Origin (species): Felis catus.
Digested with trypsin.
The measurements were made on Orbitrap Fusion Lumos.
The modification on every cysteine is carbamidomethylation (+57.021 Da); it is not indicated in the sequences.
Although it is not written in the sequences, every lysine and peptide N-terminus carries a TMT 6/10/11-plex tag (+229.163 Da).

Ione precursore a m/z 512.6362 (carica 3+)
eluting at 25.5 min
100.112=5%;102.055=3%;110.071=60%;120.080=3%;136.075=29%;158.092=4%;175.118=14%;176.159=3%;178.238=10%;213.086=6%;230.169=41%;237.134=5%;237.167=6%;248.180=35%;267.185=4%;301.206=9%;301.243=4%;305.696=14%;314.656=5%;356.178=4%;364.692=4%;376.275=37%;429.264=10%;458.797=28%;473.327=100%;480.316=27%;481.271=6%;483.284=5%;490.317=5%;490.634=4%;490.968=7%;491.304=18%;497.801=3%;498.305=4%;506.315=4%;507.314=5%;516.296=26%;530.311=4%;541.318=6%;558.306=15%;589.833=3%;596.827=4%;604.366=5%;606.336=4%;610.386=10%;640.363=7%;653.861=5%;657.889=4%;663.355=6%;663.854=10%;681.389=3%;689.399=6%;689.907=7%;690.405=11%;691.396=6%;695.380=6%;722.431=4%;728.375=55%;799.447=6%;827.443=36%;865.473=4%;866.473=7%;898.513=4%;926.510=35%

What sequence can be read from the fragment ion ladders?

Precursor record: m/z 512.6362 | charge 3+ | neutral mass 1534.887 Da.

y ladder from the C-terminus, baseline water + proton = 19.018:
y1 376.275: +357.257 = K(+229.16)
y2 473.327: +97.052 = P
y3 610.386: +137.059 = H
From the end of the y ladder to the whole peptide (MH+): 925.51 = a stretch that the mass alone does not identify

The b ions, taken from the N-terminus, build up from a proton (1.007):
b1 301.206: +300.199 = A with the terminal +229.16
b3 516.296: +215.090 = a gap consistent with N + T, or Q + S
b5 728.375: +212.079 = a gap consistent with D + P
b6 827.443: +99.068 = V
b7 926.510: +99.067 = V
(MH+ - H2O) less the final b ion: 591.37 = a stretch that the mass alone does not identify

Partial sequence: A<215.090><212.079>VVHPK.

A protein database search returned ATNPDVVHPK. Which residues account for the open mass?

The gap of 215.090 is TN, calculated 215.091.
The gap of 212.079 is PD, calculated 212.080.
Peptide mass: 1534.887 Da (calculated).

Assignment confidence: high, 99%
Matched peaks: 376.275: y1+; 473.327: y2+; 237.167: y2++; 610.386: y3+; 305.696: y3++; 301.206: b1+; 516.296: b3+; 728.375: b5+; 827.443: b6+; 926.510: b7+; 799.447: a6+; 898.513: a7+; 213.086: internal-PD; 237.134: internal-VH; 110.071: imm. H; 230.169: cleaved tag